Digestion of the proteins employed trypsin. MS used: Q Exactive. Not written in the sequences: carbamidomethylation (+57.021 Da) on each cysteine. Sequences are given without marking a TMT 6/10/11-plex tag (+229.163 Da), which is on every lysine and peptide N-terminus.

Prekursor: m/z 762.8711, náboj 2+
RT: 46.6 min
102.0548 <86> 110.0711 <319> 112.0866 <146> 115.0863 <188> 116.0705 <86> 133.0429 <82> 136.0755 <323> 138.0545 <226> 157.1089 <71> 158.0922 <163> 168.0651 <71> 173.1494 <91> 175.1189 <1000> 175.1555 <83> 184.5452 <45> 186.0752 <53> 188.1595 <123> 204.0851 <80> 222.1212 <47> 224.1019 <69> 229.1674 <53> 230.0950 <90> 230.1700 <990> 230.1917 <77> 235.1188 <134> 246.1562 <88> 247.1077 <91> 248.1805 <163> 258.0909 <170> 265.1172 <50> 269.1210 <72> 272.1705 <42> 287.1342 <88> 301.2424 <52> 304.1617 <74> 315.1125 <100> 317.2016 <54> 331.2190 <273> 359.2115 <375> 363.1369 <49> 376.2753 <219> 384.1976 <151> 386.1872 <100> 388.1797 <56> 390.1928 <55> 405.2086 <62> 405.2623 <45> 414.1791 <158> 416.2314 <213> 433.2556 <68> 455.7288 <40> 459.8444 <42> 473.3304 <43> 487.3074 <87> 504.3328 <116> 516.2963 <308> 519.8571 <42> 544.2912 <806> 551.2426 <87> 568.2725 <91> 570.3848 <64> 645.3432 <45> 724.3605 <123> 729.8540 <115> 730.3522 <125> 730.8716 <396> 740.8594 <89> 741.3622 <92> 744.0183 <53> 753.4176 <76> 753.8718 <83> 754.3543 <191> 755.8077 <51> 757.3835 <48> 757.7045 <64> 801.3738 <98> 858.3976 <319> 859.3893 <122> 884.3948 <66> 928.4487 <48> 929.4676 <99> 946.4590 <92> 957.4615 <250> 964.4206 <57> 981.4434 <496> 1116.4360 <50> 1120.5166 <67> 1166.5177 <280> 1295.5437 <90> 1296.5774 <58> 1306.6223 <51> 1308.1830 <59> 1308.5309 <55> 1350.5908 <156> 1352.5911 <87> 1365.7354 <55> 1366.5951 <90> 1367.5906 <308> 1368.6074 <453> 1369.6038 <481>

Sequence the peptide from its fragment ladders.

The neutral mass of the precursor (m/z 762.8711, 2+) is 1523.728 Da.

The y-ion series, read from the C-terminus, with a start of 19.018 (water plus a proton):
y1 175.1189: +156.1011 = R
y2 304.1617: +129.0428 = E
y3 405.2086: +101.0469 = T
y4 568.2725: +163.0639 = Y
y? 724.3605: +156.0880 = a mass that would fit R, or G + V
y? 884.3948: +160.0343 = C(+57.02)
y? 981.4434: +97.0486 = P
y? 1166.5177: +185.0743 = a mass that would fit A + N, or G + Q
Gap between the last y ion and the whole peptide (MH+): 358.22 = E with the terminal +229.16

b-ion ladder, read starting at the N-terminus, from a single proton (1.007):
b1 359.2115: +358.2042 = E with the terminal +229.16
b2 416.2314: +57.0199 = G
b3 544.2912: +128.0598 = Q
b5 801.3738: +257.0826 = a mass that would fit C(+57.02) + P, or E + Q
b6 858.3976: +57.0238 = G
b7 957.4615: +99.0639 = V
b8 1120.5166: +163.0551 = Y
Final b -> MH+ less water: 386.21 = residues not identified by this step

EGQPCGVYTER matches; calculated mass 1523.724 Da.

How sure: 0.99
Fragment annotation: Imm-E at 102.0548, Imm-R-NH3 at 112.0866, Imm-C(cam) at 133.0429, Imm-Y at 136.0755, y(1)-H2O at 157.1089, y(1)-NH3 at 158.0922, y(1) at 175.1189, internal PC-CO at 230.0950, intact tag at 230.1700, internal YT-H2O at 247.1077, internal PC at 258.0909, internal YT at 265.1172, y(2)-NH3 at 287.1342, y(2) at 304.1617, internal PCG at 315.1125, a(1) at 331.2190, b(1) at 359.2115, y(3)-NH3 at 388.1797, y(3) at 405.2086, internal PCGV at 414.1791, b(2) at 416.2314, a(3) at 516.2963, b(3) at 544.2912, y(4)-NH3 at 551.2426, y(4) at 568.2725, y(6) at 724.3605, p-H2O++ at 753.8718, p-NH3++ at 754.3543, b(5) at 801.3738, b(6) at 858.3976, y(7) at 884.3948, a(7) at 929.4676, b(7) at 957.4615, y(8)-NH3 at 964.4206, y(8) at 981.4434, b(8) at 1120.5166, y(10) at 1166.5177